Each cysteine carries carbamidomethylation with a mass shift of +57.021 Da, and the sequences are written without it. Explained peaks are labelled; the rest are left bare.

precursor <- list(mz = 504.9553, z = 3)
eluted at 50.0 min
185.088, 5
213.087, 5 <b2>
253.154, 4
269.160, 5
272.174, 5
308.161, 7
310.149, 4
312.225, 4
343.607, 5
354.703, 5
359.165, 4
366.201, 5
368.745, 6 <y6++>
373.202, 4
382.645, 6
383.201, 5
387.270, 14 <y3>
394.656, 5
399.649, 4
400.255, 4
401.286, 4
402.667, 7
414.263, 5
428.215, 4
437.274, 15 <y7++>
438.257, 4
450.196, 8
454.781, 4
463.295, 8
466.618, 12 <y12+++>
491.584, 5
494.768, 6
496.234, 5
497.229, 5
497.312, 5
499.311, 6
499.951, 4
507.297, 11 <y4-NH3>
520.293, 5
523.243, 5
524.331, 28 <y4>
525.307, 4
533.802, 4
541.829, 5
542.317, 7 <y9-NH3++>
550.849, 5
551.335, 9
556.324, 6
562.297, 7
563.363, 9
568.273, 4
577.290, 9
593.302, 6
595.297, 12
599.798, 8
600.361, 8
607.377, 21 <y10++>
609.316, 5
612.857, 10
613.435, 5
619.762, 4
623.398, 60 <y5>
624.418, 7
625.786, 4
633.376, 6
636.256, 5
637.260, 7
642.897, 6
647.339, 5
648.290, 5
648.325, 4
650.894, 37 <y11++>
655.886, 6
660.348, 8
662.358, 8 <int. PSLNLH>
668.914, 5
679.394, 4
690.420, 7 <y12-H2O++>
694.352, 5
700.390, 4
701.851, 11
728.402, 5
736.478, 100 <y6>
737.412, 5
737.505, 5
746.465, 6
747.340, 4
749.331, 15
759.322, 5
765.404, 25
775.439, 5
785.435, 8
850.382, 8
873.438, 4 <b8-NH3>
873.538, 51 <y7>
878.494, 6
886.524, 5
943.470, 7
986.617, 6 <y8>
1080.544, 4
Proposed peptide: DPSLNLHIVHLVR
Probability: 0.99
Modifications: none
Mass error: -8.7 ppm
Bond coverage: 9 of 12
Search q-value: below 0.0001
Source protein: Carbohydrate sulfotransferase 4 (CHST4, Q8NCG5)
Residues: 193-205
Species: Homo sapiens
Stretches of unproven order: L4-N5, L11-R13

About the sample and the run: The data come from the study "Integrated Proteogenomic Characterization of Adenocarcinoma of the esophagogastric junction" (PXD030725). organism=Homo sapiens. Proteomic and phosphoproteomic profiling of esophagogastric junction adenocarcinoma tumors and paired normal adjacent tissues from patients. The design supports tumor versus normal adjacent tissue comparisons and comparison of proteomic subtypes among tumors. Sample conditions: material: esophagogastric junction tissue. Proteins were cut into peptides with trypsin. Tandem mass spectra were obtained on autoflex.